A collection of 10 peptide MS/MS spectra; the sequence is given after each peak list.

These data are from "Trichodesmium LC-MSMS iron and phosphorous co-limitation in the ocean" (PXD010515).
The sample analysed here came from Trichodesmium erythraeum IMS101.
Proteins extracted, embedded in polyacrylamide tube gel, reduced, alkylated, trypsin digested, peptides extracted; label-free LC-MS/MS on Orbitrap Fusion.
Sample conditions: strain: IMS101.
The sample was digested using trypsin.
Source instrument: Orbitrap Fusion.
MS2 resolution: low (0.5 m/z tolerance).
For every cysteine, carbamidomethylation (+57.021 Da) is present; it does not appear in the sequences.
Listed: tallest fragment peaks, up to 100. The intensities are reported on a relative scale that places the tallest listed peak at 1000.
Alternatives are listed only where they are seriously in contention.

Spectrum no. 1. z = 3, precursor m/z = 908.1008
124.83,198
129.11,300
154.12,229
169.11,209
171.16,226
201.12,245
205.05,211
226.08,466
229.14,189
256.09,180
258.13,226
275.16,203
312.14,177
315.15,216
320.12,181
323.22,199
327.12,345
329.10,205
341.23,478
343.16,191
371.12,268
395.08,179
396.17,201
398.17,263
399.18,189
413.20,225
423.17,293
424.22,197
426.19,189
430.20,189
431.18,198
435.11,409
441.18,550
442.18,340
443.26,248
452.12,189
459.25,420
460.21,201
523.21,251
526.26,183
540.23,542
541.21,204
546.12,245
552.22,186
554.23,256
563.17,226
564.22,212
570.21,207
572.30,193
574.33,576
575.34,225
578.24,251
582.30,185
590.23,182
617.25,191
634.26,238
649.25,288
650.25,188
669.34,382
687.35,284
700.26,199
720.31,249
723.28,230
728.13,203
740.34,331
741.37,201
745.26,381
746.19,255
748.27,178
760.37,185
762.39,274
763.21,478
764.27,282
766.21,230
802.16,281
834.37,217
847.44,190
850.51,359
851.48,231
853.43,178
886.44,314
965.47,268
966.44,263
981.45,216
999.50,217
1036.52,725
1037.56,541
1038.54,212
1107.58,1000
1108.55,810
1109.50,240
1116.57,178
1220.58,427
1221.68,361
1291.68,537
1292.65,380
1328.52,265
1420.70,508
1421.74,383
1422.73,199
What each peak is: 275.16 (y2); 459.25 (y4); 574.33 (y5); 687.35 (y6); 850.51 (y7); 965.47 (y8); 1036.52 (y9); 1107.58 (y10); 554.23 (y10(2+)); 1220.58 (y11); 1291.68 (y12); 1420.70 (y13); 760.37 (y14(2+)); 205.05 (b2); 320.12 (b3); 435.11 (b4); 563.17 (b5); 634.26 (b6); 763.21 (b7); 129.11 (y1-H2O); 258.13 (y2-NH3); 441.18 (y4-H2O); 546.12 (b5-NH3); 575.34 (y5 iso1); 764.27 (b7 iso1); 851.48 (y7 iso1); 1037.56 (y9 iso1); 1108.55 (y10 iso1); 1221.68 (y11 iso1); 1292.65 (y12 iso1); 1421.74 (y13 iso1)
Suggested sequence: GM[Oxidation]DDQAEPQTNVEAIAADYIDALKK (confident, 99%)
Theoretical neutral mass: 2721.2803 Da
Intensity explained: 42%
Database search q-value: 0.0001
From protein: AMP-dependent synthetase and ligase (Tery_2109, Q113H9)

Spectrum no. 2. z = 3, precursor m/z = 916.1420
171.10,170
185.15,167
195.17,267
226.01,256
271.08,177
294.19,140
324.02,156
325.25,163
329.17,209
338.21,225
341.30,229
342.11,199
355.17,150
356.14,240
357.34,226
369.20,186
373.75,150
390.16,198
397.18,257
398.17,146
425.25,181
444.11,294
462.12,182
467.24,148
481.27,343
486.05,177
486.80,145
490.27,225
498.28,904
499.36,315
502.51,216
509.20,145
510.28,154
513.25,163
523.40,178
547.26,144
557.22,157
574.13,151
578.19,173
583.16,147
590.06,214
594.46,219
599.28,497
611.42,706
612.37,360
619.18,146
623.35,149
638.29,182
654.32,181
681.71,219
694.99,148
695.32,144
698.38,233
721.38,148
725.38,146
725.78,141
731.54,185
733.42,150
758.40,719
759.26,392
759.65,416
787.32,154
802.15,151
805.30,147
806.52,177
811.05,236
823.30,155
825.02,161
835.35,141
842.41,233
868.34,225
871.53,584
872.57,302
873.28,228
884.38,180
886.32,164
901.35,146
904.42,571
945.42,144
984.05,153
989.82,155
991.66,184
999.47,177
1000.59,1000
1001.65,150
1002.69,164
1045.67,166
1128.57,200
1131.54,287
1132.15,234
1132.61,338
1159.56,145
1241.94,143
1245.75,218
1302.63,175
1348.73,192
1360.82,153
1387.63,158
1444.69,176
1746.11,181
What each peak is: 498.28 (y4); 611.42 (y5); 758.40 (y6); 871.53 (y7); 1000.59 (y8); 1131.54 (y9); 805.30 (b8); 904.42 (b9); 1387.63 (b13); 481.27 (y4-NH3); 787.32 (b8-H2O); 886.32 (b9-H2O); 999.47 (b10-H2O); 499.36 (y4 iso1); 612.37 (y5 iso1); 759.26 (y6 iso1); 872.57 (y7 iso1); 1001.65 (y8 iso1)
Suggested sequence: EYGGTPEAVLQNQDLMELFLPILR (probable, 90%)
Theoretical neutral mass: 2745.4048 Da
Intensity explained: 32%
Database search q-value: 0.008
From protein: Thioesterase (Tery_1343, Q116B6)

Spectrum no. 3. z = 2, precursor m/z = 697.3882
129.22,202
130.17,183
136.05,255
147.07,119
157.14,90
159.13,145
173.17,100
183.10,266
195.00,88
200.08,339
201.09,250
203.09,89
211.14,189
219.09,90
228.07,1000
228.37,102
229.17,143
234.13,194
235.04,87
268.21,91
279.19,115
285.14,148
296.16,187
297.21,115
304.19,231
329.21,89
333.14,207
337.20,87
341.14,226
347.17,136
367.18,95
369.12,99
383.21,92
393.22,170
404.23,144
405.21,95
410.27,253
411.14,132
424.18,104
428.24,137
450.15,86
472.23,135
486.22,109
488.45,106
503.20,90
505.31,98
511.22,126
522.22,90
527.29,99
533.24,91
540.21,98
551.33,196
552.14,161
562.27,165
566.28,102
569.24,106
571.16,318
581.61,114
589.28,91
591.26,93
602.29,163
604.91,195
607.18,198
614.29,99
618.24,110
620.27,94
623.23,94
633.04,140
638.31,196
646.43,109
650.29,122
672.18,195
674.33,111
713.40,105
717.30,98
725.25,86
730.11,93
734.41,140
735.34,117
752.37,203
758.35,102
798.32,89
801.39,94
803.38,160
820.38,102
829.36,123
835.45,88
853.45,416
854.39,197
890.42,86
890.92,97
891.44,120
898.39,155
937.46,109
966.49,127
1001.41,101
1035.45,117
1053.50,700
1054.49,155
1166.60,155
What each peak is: 147.07 (y1); 234.13 (y2); 333.14 (y3); 404.23 (y4); 551.33 (y5); 638.31 (y6); 752.37 (y7); 853.45 (y8); 966.49 (y9); 1053.50 (y10); 527.29 (y10(2+)); 1166.60 (y11); 228.07 (b2); 341.14 (b3); 428.24 (b4); 533.24 (y5-H2O); 620.27 (y6-H2O); 211.14 (b2-NH3); 410.27 (b4-H2O); 200.08 (a2); 854.39 (y8 iso1); 1054.49 (y10 iso1)
Suggested sequence: LNISITNSFAVSK (confident, 99%)
Theoretical neutral mass: 1392.7613 Da
Intensity explained: 36%
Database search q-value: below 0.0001
From protein: Glycosyl transferase, group 1 (Tery_2524, Q111U5)

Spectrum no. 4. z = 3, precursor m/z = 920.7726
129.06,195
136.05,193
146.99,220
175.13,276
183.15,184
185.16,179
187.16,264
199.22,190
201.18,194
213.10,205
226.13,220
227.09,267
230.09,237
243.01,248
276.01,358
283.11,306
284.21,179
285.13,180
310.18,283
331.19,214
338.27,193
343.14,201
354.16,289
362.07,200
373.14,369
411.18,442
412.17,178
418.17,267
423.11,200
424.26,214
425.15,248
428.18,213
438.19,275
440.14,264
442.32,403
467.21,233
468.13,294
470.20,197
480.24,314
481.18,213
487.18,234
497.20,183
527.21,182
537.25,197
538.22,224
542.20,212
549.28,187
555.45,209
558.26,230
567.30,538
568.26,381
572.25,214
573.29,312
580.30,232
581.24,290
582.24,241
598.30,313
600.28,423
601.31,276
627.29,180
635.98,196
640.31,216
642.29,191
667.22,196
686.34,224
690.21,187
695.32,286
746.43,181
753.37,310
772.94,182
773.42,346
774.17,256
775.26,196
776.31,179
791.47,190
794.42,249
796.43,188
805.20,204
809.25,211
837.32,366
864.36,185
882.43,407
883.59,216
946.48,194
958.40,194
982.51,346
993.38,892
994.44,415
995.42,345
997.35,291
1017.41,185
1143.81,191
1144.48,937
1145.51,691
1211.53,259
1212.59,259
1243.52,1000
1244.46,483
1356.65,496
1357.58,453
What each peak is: 146.99 (y1); 310.18 (y2); 411.18 (y3); 567.30 (y5); 695.32 (y6); 794.42 (y7); 982.51 (y9); 1211.53 (y11); 331.19 (b3); 837.32 (b7); 129.06 (y1-H2O); 549.28 (y5-H2O); 428.18 (b4-H2O); 690.21 (b6-H2O); 136.05 (immonium Y)
Suggested sequence: GLCDFDEPFQNLLTQGMVQGVTYK (probable, 90%)
Theoretical neutral mass: 2759.2935 Da
Intensity explained: 15%
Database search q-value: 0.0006
From protein: Leucine--tRNA ligase (leuS, Q114V5)

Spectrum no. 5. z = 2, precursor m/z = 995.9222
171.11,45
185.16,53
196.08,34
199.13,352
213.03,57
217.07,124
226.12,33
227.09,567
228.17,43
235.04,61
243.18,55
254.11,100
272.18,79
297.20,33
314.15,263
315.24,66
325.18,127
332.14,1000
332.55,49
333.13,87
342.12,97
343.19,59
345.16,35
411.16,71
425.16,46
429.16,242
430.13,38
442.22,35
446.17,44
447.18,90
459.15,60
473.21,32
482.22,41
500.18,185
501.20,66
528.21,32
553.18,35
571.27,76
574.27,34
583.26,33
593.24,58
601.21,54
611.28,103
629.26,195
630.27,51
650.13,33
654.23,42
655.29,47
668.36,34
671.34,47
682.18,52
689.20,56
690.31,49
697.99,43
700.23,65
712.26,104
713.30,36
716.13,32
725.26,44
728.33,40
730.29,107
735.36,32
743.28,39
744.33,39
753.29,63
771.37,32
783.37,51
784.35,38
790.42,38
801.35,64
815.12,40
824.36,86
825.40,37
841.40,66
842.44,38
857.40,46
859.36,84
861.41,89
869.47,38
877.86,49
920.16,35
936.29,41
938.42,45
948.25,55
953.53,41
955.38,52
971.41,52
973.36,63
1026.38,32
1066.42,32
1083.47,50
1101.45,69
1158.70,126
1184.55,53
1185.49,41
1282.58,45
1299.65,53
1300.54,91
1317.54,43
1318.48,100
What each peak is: 235.04 (y2); 332.14 (y3); 447.18 (y4); 790.42 (y7); 171.11 (b2); 272.18 (b3); 771.37 (b8); 971.41 (b10); 217.07 (y2-H2O); 314.15 (y3-H2O); 429.16 (y4-H2O); 1317.54 (y12-H2O); 1318.48 (y12-NH3); 254.11 (b3-H2O); 325.18 (b4-H2O); 753.29 (b8-H2O); 824.36 (b9-H2O); 953.53 (b10-H2O); 743.28 (a8); 430.13 (y4-H2O iso1); 825.40 (b9-H2O iso1)
Suggested sequence: VATAPDTDAETENQTDPES (confident, 99%)
Theoretical neutral mass: 1989.8287 Da
Intensity explained: 34%
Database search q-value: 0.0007
From protein: Protein GrpE (grpE, Q114R5)

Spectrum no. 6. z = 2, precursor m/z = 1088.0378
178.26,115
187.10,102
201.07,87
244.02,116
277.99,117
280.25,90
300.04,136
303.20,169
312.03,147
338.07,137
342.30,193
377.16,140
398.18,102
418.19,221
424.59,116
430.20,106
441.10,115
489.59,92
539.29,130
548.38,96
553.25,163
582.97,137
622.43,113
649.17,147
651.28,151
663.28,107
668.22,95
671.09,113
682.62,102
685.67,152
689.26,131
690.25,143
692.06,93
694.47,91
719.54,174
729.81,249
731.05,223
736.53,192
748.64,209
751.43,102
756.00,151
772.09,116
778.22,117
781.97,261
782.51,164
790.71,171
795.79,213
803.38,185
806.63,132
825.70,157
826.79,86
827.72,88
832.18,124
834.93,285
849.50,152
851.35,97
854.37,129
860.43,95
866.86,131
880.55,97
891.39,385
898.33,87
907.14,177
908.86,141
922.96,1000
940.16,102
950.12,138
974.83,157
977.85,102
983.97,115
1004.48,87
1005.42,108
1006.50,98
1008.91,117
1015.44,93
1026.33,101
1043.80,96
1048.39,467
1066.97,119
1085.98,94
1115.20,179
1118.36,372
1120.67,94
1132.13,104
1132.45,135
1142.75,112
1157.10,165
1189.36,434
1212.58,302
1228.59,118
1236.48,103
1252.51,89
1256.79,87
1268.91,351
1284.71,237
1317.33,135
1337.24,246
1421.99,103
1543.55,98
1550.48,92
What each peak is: 418.19 (y3); 891.39 (y8); 1004.48 (y9); 1212.58 (y11); 342.30 (b3); 719.54 (b6); 1284.71 (b11)
Suggested sequence: KVNYTIEDAHIGSSLEQDR (probable, 90%)
Theoretical neutral mass: 2174.0604 Da
Intensity explained: 10%
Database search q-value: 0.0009
From protein: DNA-directed RNA polymerase subunit alpha (rpoA, Q110D1)

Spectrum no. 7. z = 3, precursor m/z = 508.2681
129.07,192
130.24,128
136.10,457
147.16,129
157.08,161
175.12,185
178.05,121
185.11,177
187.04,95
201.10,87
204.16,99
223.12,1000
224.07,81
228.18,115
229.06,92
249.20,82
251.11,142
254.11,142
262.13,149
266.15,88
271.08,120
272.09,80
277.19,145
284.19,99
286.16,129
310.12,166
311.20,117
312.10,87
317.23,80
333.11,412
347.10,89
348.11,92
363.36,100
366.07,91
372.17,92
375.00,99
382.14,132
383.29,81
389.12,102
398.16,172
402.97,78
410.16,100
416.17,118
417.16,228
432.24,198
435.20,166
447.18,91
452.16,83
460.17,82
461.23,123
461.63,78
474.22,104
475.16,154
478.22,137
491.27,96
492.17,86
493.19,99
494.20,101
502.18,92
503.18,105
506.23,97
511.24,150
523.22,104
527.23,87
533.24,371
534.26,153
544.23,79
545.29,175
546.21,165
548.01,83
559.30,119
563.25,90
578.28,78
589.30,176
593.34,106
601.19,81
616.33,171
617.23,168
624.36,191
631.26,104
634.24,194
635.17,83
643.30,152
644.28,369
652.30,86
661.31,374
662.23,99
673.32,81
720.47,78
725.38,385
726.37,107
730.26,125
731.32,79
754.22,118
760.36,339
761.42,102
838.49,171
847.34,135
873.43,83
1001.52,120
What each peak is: 147.16 (y1); 284.19 (y2); 398.16 (y3); 511.24 (y4); 624.36 (y5); 725.38 (y6); 363.36 (y6(2+)); 838.49 (y7); 1001.52 (y8); 593.34 (y10(2+)); 251.11 (b2); 435.20 (b4); 563.25 (b10(2+)); 129.07 (y1-H2O); 266.15 (y2-H2O); 417.16 (b4-H2O); 223.12 (a2); 310.12 (a3); 494.20 (y4-NH3 or a5); 136.10 (immonium Y); 726.37 (y6 iso1)
Suggested sequence: SYSPSYLTLLNHK (confident, 99%)
Theoretical neutral mass: 1521.7827 Da
Intensity explained: 30%
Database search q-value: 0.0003
From protein: LPS biosynthesis glycosyltransferase (Tery_2724, Q111B5)

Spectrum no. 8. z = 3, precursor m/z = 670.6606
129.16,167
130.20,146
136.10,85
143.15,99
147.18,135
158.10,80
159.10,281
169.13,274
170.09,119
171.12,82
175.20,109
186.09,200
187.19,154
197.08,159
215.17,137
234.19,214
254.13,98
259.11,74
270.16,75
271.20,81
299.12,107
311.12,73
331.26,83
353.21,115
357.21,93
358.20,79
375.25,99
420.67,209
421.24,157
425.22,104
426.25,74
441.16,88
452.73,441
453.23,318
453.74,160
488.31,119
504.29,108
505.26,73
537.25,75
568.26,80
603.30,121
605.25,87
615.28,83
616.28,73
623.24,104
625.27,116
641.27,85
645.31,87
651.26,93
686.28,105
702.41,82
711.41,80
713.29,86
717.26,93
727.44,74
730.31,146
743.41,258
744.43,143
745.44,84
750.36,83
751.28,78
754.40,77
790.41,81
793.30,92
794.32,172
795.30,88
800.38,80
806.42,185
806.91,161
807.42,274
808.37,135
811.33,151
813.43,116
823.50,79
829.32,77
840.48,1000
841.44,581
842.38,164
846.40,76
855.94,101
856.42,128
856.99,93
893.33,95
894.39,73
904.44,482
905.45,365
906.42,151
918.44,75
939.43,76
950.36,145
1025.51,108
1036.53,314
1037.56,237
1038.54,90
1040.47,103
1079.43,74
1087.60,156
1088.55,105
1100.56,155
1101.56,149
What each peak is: 175.20 (y1); 375.25 (y3); 504.29 (y4); 603.30 (y5); 750.36 (y6); 807.42 (y7); 904.44 (y8); 452.73 (y8(2+)); 1100.56 (y10); 641.27 (b5); 754.40 (b6); 811.33 (b7); 918.44 (b17(2+)); 158.10 (y1-NH3); 270.16 (y2-H2O); 271.20 (y2-NH3); 357.21 (y3-H2O); 259.11 (b2-H2O); 537.25 (b4-NH3); 623.24 (b5-H2O); 793.30 (b7-H2O); 794.32 (b7-NH3); 893.33 (b8-NH3); 136.10 (immonium Y); 795.30 (b7-NH3 iso1); 808.37 (y7 iso1)
Suggested sequence: EM[Oxidation]YNSLGVPVPGM[Oxidation]VESIR (confident, 99%)
Theoretical neutral mass: 2008.9598 Da
Intensity explained: 24%
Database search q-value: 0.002
From protein: Phycobilisome protein (Tery_4799, Q10VH4)

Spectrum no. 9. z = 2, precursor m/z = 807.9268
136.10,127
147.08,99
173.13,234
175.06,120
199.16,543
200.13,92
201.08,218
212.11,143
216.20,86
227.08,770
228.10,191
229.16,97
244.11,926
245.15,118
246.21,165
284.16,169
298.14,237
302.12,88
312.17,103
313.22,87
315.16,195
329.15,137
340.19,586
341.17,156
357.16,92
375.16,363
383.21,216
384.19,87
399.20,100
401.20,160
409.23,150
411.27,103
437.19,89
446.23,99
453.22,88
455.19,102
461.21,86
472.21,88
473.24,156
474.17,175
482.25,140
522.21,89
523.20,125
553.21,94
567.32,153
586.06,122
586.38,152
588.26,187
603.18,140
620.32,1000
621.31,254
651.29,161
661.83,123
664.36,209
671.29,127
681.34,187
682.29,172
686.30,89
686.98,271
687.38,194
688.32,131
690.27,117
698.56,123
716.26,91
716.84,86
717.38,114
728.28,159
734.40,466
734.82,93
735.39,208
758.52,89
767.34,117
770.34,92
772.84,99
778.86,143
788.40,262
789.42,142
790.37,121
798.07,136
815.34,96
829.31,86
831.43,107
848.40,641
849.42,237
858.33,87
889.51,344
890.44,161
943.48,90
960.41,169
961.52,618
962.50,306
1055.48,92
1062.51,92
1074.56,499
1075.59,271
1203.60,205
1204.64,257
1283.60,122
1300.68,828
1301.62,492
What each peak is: 147.08 (y1); 246.21 (y2); 409.23 (y3); 620.32 (y5); 734.40 (y6); 848.40 (y7); 961.52 (y8); 1074.56 (y9); 1203.60 (y10); 1300.68 (y11); 244.11 (b3); 315.16 (b4); 767.34 (b8); 717.38 (y6-NH3); 216.20 (a3); 523.20 (b6-H2O or y4); 136.10 (immonium Y); 621.31 (y5 iso1); 849.42 (y7 iso1); 962.50 (y8 iso1); 1075.59 (y9 iso1); 1301.62 (y11 iso1)
Suggested sequence: SGVAPEILNNPNYVK (confident, 99%)
Theoretical neutral mass: 1613.8413 Da
Intensity explained: 39%
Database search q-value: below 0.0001
From protein: Beta-ketoacyl synthase (Tery_3821, Q10Y09)

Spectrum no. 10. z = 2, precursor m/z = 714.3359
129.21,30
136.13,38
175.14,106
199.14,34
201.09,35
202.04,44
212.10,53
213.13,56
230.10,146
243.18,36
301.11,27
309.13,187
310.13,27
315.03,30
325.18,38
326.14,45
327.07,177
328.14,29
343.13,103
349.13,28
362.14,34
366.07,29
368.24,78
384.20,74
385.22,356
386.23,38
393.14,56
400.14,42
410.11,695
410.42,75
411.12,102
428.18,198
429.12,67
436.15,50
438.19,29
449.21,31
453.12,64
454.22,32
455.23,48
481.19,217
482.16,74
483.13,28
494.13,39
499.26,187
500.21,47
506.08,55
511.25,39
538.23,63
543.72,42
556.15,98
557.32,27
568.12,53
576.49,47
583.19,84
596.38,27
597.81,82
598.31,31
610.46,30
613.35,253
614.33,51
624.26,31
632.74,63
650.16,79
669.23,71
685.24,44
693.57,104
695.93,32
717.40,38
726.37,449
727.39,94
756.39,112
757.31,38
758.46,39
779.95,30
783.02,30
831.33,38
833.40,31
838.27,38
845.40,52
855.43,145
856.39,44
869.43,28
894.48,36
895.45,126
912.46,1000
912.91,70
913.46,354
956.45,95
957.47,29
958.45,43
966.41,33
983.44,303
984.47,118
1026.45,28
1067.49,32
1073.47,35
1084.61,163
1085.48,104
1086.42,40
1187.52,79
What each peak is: 362.14 (y3); 449.21 (y4); 669.23 (y6); 756.39 (y7); 869.43 (y8); 956.45 (y9); 1085.48 (y10); 230.10 (b2); 343.13 (b3); 1067.49 (y10-H2O); 212.10 (b2-H2O); 213.13 (b2-NH3); 325.18 (b3-H2O); 326.14 (b3-NH3); 455.23 (b4-NH3); 202.04 (a2); 136.13 (immonium Y); 757.31 (y7 iso1); 957.47 (y9 iso1); 1086.42 (y10 iso1)
Suggested sequence: NDLESLSYGSNTK (probable, 90%)
Theoretical neutral mass: 1426.6576 Da
Intensity explained: 13%
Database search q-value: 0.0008
From protein: Pentapeptide repeat (Tery_4098, Q10XB8)